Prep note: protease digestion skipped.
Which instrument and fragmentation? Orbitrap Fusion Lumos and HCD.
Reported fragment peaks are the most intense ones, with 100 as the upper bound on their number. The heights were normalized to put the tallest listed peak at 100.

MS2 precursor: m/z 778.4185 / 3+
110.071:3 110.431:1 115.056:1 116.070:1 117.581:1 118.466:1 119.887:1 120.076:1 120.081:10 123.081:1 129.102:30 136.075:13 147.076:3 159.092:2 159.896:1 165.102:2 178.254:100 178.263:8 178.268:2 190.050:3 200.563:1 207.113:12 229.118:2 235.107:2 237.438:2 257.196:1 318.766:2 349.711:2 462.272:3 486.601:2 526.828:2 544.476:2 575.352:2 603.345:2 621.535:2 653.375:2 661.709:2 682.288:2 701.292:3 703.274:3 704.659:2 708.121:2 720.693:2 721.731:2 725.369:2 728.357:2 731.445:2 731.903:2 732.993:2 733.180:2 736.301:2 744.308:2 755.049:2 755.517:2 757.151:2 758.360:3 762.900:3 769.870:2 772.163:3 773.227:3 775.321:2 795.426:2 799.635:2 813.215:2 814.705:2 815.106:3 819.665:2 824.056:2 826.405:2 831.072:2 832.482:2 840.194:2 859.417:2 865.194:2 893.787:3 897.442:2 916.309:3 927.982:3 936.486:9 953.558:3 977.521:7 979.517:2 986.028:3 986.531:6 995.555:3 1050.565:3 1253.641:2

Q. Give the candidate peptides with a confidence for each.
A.
#1 SFKVSFLSALEEYTKKLNTQ (0.99)

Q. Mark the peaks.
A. {"Y immonium": 136.08, "a2": 207.11, "F immonium": 120.08, "y16 2+": 936.49, "b17-H2O 2+": 977.52, "b17 2+": 986.53, "b4": 462.27, "y16-NH3 2+": 927.98, "y8": 995.56, "y17 2+": 986.03, "y13 2+": 762.90, "y1": 147.08, "y10": 1253.64, "y5": 603.35, "b2": 235.11, "y6": 731.45, "y7": 832.48}

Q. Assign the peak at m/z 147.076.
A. m/z: 147.076 | Ion: y1 | Description: the last residue (Q), charge 1+

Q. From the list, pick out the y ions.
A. y1, y5, y6, y7, y8, y10, y13, y16 and y17.

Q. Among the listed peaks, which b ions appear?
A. b2, b4 and b17.